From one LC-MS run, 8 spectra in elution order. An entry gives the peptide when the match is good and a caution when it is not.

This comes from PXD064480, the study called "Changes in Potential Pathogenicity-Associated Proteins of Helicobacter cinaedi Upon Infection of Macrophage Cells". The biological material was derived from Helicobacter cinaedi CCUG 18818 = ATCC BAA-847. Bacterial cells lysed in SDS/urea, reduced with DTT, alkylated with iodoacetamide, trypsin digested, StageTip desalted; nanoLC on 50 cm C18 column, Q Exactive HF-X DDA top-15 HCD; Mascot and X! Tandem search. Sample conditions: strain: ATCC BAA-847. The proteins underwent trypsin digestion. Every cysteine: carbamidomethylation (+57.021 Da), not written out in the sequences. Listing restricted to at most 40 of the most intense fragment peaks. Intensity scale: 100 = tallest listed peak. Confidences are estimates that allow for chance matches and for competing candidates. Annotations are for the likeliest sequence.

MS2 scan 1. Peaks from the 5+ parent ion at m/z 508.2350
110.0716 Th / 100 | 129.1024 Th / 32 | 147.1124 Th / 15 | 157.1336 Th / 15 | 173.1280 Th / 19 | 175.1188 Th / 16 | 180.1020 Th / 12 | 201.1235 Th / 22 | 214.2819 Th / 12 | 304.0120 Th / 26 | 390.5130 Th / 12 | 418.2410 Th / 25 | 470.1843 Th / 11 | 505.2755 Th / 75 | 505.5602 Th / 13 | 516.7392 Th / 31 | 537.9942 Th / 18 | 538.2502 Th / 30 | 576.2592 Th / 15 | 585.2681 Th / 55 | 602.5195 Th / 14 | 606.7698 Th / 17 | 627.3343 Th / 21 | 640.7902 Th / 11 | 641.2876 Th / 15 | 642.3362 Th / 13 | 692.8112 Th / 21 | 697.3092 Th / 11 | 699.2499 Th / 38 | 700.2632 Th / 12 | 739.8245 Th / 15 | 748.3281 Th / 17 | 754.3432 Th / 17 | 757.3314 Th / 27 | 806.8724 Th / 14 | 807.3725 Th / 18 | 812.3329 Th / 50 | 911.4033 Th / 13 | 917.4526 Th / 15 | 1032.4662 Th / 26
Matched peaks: none made
Match: unidentified

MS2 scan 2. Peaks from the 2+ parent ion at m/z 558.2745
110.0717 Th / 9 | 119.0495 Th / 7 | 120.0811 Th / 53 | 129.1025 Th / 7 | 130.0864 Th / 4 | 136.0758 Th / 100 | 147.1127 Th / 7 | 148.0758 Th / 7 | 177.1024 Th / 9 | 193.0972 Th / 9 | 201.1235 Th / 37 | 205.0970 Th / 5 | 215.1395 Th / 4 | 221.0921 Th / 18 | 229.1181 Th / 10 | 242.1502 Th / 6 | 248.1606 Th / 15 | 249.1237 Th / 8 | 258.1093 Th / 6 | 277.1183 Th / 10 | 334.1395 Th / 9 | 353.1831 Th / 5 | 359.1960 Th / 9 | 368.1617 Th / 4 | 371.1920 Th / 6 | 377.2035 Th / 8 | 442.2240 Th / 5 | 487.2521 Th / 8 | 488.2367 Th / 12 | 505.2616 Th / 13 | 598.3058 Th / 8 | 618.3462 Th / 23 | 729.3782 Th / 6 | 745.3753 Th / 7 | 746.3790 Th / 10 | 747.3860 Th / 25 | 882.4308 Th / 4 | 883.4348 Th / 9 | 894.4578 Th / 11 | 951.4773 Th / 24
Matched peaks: none made
Match: unknown
Part of the spectrum fits: YGFEIQETK, charge 2, m/z 557.77; its peaks: y1+ 147.11, b2+ 221.09, y2+ 248.16, b3+ 368.16, y3+ 377.20, y4+ 505.26, y5+ 618.35, y6+ 747.39, y7+ 894.46, y8+ 951.48

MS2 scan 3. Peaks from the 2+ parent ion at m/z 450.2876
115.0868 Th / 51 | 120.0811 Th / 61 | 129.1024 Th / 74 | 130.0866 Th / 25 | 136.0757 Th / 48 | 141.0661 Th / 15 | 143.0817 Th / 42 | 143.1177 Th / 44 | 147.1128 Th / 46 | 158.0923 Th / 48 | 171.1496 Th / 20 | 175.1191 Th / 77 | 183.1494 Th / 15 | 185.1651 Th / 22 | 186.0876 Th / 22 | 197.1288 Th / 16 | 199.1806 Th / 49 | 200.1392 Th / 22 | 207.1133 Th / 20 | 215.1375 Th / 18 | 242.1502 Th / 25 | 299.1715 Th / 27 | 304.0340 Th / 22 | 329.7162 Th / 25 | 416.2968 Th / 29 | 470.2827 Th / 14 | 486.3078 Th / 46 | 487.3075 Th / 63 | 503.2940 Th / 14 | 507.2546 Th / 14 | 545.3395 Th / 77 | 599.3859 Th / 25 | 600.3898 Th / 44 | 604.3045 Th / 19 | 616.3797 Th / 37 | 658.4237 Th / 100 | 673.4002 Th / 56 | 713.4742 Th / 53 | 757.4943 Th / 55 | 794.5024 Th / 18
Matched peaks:
* 158.09 = y1-NH3+
* 175.12 = y1+
* 199.18 = a2+
* 503.29 = y4+
* 616.38 = y5+
* 673.40 = y6+
Match: LIGILTNR
Assignment confidence: 80%
Alternative assignments: something else (confidence 20%)

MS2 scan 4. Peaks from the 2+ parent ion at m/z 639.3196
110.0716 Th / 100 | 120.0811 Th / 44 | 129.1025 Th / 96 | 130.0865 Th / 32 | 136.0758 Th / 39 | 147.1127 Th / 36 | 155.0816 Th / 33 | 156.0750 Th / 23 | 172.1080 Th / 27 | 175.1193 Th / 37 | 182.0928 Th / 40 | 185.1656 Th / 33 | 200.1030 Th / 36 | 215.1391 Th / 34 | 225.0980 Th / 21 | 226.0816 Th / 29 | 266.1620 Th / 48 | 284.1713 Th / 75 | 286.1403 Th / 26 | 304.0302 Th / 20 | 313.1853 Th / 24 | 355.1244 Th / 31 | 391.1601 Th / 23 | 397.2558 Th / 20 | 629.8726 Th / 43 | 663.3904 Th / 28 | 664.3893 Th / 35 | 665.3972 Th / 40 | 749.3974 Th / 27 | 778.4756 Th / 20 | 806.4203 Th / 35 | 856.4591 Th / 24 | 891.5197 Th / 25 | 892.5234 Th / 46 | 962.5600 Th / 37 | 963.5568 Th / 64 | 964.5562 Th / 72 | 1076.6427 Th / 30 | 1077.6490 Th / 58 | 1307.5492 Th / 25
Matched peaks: none made
Match: unknown

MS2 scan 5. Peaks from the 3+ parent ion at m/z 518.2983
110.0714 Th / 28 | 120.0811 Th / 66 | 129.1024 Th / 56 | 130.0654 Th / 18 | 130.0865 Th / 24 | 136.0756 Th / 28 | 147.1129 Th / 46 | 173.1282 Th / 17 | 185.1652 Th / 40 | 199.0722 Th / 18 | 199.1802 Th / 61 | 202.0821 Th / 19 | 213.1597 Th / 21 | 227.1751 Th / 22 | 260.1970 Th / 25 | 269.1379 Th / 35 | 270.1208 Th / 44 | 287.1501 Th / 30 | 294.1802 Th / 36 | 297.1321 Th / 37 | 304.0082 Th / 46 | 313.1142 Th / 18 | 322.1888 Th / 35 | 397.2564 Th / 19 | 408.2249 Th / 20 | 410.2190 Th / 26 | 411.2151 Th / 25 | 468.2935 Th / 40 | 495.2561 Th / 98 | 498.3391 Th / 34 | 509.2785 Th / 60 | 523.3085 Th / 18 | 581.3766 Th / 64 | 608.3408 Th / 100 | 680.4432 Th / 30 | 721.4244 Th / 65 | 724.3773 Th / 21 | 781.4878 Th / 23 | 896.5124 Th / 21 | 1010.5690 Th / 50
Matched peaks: none made
Match: no confident match

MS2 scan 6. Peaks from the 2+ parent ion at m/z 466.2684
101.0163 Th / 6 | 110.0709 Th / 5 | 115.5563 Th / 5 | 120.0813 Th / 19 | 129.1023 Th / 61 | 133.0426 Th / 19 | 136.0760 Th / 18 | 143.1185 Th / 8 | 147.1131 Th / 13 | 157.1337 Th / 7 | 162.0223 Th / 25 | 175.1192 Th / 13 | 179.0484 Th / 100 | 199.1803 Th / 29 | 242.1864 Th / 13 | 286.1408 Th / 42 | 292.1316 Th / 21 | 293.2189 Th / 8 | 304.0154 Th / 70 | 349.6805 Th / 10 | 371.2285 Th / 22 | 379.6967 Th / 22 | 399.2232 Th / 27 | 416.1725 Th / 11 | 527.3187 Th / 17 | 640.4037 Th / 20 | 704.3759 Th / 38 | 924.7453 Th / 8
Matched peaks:
* 133.04 = immonium C(cam)
* 179.05 = y1+
* 242.19 = b2+
* 286.14 = int(IGD)
* 292.13 = y2+
* 399.22 = int(IGDI)
* 527.32 = b5+
* 640.40 = b6+
Match: LKIGDILC
Assignment confidence: 80%
Alternative assignments: something else (confidence 20%)

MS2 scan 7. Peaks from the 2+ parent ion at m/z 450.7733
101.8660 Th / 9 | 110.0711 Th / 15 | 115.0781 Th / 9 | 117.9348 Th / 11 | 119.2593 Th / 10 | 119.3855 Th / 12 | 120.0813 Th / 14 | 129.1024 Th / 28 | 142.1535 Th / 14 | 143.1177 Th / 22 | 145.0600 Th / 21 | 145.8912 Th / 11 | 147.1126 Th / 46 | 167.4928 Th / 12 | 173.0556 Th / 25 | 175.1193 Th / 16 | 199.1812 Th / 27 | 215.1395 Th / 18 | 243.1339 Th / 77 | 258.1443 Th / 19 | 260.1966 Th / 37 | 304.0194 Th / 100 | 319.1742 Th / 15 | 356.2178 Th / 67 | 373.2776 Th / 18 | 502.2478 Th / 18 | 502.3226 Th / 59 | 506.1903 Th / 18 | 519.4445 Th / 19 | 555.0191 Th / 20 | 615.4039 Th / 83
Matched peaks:
* 129.10 = y1-H2O+
* 145.06 = a2+
* 147.11 = y1+
* 173.06 = b2+
* 258.14 = a3+
* 260.20 = y2+
* 356.22 = int(LIE)
* 373.28 = y3+
* 502.32 = y4+
* 615.40 = y5+
Match: DGLIELIK
Assignment confidence: 98%
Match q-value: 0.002
From protein: Ribosomal protein uS12 methylthiotransferase RimO (rimO, A0AAI8QH70)
Taxon: Helicobacter cinaedi

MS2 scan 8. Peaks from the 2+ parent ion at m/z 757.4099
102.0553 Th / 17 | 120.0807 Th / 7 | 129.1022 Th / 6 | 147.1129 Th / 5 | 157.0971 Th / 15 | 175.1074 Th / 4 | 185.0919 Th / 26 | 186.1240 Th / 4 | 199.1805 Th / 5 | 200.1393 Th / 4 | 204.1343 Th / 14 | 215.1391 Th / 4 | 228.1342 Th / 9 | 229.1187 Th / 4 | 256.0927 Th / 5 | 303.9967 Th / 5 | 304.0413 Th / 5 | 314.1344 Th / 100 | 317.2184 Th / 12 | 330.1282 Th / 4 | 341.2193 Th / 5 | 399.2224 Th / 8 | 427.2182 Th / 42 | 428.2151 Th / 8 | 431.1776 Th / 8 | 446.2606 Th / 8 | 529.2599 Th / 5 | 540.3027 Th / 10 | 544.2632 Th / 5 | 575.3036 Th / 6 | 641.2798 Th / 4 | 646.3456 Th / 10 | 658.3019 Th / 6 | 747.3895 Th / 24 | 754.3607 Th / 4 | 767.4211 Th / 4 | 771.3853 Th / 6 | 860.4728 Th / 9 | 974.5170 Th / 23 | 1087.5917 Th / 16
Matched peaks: none made
Match: no peptide assigned